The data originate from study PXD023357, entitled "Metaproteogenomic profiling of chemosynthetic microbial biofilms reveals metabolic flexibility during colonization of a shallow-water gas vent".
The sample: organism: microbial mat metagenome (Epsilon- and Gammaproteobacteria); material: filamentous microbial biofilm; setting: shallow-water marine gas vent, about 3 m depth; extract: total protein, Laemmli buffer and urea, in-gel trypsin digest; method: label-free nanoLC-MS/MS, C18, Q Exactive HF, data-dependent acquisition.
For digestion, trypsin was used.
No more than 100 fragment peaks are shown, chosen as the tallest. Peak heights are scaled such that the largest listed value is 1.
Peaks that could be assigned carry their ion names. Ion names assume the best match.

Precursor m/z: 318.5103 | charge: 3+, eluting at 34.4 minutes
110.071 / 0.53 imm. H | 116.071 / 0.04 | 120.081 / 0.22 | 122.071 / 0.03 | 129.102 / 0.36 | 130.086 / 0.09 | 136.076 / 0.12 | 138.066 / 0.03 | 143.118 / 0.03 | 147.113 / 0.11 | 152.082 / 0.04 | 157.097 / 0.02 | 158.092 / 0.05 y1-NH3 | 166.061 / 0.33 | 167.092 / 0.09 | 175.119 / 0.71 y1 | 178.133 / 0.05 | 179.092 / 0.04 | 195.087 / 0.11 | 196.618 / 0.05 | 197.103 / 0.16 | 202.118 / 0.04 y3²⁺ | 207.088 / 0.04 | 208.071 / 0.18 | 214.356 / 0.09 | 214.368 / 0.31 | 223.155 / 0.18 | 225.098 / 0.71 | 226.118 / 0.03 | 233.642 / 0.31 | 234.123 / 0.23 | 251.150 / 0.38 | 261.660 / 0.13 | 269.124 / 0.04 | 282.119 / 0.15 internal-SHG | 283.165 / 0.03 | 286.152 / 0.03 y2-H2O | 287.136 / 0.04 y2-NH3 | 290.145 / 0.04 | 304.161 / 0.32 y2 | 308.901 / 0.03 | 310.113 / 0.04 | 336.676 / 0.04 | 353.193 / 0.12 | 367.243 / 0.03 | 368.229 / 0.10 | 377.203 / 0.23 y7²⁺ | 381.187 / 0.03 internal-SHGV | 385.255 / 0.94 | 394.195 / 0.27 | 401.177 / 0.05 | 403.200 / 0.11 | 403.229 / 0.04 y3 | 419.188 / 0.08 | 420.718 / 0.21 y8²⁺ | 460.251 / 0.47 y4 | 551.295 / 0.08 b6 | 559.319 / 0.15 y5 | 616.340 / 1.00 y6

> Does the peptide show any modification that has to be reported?
No.

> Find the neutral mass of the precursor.
952.509 Da; that is (m/z − 1.00728) times 3.

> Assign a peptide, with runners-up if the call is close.
1. ISHGVGVER | 99%

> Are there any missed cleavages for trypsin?
No missed cleavages.

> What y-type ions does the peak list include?
y1, y2, y3, y4, y5, y6, y7 and y8.

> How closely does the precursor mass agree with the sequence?
Calculation gives m/z 318.5103, hence an error of 0.0 ppm.